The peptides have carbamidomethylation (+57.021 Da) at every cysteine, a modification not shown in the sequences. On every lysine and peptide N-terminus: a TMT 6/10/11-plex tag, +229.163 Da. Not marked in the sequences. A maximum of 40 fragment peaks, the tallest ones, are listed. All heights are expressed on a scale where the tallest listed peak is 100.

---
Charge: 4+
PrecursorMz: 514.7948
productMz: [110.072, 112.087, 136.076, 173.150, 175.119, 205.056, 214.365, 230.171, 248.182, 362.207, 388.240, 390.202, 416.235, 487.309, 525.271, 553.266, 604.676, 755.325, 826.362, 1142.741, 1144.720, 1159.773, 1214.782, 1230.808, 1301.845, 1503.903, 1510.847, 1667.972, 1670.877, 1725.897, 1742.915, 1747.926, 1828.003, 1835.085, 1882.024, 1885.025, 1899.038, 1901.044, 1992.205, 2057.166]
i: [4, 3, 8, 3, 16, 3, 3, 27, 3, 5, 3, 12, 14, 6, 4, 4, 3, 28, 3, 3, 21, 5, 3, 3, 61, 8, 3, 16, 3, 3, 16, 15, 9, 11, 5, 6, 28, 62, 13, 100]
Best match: CYSDAAAKKQAR
Confidence: very strong, 99%
Elemental formula: C80[13C]12H153N22[15N]3O25S
Calculated monoisotopic mass: 2055.1504 Da
Mass error: -0.1 ppm
Share of listed intensity explained: 35%
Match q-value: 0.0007
Fragment ions:
immonium R-NH3	112.087
immonium Y	136.076
y1	175.119
whole tag	230.171
a1	362.207
b1	390.202
a2	525.271
b2	553.266
b4	755.325
b5	826.362
y6-NH3	1142.741
y6	1159.773
y7	1230.808
y8	1301.845
y10	1503.903

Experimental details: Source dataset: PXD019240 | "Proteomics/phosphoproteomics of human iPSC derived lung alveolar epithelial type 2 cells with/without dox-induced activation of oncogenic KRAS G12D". Origin (species): Homo sapiens. The digestion used trypsin. The mass spectrometer was Q Exactive HF-X. Processing: isotope clusters collapsed and converted to charge 1; other peaks left as measured.